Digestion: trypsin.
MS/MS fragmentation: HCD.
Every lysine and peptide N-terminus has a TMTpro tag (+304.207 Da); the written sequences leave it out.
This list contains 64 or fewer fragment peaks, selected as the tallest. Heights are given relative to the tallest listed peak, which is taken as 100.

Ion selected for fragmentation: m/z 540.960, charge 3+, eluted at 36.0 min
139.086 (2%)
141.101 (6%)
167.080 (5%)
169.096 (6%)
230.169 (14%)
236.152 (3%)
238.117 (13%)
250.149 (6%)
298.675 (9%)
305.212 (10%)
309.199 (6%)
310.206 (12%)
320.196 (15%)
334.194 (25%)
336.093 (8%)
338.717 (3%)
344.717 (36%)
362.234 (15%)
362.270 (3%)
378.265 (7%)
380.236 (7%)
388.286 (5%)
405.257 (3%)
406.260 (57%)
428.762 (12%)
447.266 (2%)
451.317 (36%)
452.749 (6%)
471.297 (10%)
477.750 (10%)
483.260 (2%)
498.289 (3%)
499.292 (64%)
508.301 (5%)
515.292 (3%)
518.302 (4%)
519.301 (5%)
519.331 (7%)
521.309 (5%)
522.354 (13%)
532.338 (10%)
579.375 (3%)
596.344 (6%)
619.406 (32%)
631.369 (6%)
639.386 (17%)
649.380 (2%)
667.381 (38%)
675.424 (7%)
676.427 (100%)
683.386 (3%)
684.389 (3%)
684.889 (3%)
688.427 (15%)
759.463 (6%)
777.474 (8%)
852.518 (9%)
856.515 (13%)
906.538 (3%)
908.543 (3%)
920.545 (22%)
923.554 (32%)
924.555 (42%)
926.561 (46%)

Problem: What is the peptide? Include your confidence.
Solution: {"GHPAPAS(ph)PAK": "firm"}

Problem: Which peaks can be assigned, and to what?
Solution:
141.101: int(PA-CO)
169.096: int(PA)
250.149: b2++
298.675: b3++
305.212: intact tag
310.206: y3++
334.194: b4++
336.093: int(PAS(ph))
344.717: y4-H3PO4++
362.234: b1+
380.236: y5-H3PO4++
428.762: y6-H3PO4++
451.317: y1+
452.749: b7-H3PO4++
471.297: a2+
477.750: y6++
499.292: b2+
508.301: precursor-H3PO4+++
522.354: y2+
596.344: b3+
619.406: y3+
639.386: a4+
667.381: b4+
688.427: y4-H3PO4+
759.463: y5-H3PO4+
856.515: y6-H3PO4+

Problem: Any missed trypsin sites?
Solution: No site was missed.